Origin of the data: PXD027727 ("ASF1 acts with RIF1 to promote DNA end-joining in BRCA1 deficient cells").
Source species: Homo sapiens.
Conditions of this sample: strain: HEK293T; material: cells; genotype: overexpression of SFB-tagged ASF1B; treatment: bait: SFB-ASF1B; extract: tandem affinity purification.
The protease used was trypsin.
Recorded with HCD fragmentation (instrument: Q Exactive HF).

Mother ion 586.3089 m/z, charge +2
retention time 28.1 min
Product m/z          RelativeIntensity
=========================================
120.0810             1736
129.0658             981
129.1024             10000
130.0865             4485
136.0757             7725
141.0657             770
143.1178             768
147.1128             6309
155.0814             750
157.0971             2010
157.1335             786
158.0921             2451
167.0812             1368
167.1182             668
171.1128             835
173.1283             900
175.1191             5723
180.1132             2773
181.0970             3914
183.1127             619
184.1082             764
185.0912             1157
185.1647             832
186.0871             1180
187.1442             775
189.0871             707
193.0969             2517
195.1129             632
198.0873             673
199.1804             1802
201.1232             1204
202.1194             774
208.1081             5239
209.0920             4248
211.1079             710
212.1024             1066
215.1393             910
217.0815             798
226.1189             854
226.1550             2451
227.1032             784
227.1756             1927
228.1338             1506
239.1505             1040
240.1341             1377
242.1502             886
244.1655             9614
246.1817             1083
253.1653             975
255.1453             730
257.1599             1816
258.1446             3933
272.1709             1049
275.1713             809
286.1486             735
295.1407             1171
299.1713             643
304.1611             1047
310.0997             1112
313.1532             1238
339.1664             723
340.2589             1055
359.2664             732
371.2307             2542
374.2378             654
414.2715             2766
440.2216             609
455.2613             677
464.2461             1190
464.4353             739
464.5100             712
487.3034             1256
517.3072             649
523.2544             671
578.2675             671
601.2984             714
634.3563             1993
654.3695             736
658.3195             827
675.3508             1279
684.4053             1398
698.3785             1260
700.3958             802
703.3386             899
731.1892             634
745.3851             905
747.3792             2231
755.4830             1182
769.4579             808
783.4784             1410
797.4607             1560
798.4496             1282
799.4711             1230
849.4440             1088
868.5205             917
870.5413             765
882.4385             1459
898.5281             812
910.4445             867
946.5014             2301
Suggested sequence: QPPSQGLGYPK, probability 99%
Mods: none; Calculated mass: 1170.6033 Da; Intensity explained: 40%; Cleavages seen: 6 of 10; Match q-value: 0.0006; Protein: Protein PRRC2A (PRRC2A, P48634); Protein's organism: Homo sapiens; Order taken from the database: Q1-P2, S4-Q5, G6-L7, G8-Y9
Marked peaks: y1-H2O at 129.10 | y1-NH3 at 130.09 | imm(Y) at 136.08 | y1 at 147.11 | b2-H2O at 208.11 | b2-NH3 at 209.09 | b2 at 226.12 | y2-H2O at 226.16 | internal GLG at 228.13 | y2 at 244.17 | internal PSQ-H2O at 295.14 | internal QGL at 299.17 | internal PSQ at 313.15 | y4 at 464.25 | y6 at 634.36 | y7-NH3 at 745.39 | b8-H2O at 747.38 | y8 at 849.44 | b9-H2O at 910.44 | y9 at 946.50